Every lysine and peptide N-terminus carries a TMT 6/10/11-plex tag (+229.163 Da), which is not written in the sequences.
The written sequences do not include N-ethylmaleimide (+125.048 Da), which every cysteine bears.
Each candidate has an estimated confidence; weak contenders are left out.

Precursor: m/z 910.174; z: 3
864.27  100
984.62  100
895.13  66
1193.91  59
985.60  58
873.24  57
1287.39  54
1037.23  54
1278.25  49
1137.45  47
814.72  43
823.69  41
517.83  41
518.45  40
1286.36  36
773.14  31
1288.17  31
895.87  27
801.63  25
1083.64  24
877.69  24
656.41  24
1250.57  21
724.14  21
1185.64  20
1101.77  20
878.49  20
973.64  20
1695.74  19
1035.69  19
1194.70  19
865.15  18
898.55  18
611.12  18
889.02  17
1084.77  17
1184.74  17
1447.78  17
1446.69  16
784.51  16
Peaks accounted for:
  517.83 y6^2+
  611.12 y8^2+ or y14^3+
  656.41 b4
  724.14 y10^2+
  784.51 b6
  898.55 b7
  1035.69 b9-NH3
  1037.23 y17^2+
  1101.77 y18^2+
  1137.45 y19^2+
  1184.74 y20-H2O^2+
  1193.91 y20^2+
  1446.69 y10
  1447.78 y10 13C
Best hit: IIAEGANGPT[Formyl]TPEADKIFLER
Match probability: 20%
Lower-ranked matches: IIAEGANGPTT[Formyl]PEADKIFLER (20%)
Observed mass: 2727.500 Da

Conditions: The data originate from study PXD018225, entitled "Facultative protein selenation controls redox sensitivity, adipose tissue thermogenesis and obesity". Source species: Mus musculus. Protein digestion was performed with trypsin. MS/MS on LTQ Orbitrap Velos, fragmentation by CID. MS2 resolution: low (0.5 m/z tolerance).